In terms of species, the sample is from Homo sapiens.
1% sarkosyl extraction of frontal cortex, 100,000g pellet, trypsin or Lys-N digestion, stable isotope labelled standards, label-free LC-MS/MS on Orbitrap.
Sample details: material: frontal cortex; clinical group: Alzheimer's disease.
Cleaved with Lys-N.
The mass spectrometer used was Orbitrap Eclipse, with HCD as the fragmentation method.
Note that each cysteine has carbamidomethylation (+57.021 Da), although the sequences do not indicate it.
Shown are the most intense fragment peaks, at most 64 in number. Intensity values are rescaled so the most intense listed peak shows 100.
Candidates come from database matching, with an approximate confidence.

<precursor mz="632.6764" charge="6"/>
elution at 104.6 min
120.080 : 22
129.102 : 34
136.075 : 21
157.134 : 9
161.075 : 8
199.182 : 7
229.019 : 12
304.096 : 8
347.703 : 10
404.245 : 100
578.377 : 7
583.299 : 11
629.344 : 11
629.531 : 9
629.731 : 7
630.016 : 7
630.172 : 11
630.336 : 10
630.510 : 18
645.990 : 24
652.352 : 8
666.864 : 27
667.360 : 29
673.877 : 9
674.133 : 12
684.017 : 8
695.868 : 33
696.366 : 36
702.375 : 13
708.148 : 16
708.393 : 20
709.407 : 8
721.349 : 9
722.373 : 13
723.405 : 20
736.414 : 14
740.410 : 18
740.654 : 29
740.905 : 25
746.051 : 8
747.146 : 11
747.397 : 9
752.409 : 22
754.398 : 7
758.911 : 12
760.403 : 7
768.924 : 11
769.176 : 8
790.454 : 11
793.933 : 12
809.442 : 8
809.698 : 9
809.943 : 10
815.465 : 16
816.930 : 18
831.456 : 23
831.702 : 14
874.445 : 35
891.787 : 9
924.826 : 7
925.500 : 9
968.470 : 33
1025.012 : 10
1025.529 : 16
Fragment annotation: y11++ at 652.352 | y12++ at 695.868 | y13++ at 752.409 | y14++ at 816.930 | y15++ at 874.445 | y15+++ at 583.299 | y17++ at 968.470 | y17+++ at 645.990 | y18++ at 1025.012 | b11++ at 666.864 | b12++ at 723.405 | b14++ at 815.465 | internal GMD at 304.096 | imm Y at 136.075 | b11++ iso1 at 667.360 | y12++ iso1 at 696.366
Match: KILQDYKSLQDIIAILGMDELSEEDKLTVSRAR
Match confidence: 0.90
Modifications: none | Chemical formula: C165H280N44O55S | Calculated monoisotopic mass: 3790.0186 Da | Share of listed intensity explained: 34% | Bonds covered: 10 of 32 | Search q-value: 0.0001 | Protein's organism: Homo sapiens | Precursor neutral mass: 3790.015 Da | Order taken from the database: K1-D11, I13-A14, G17-M18, E23-R33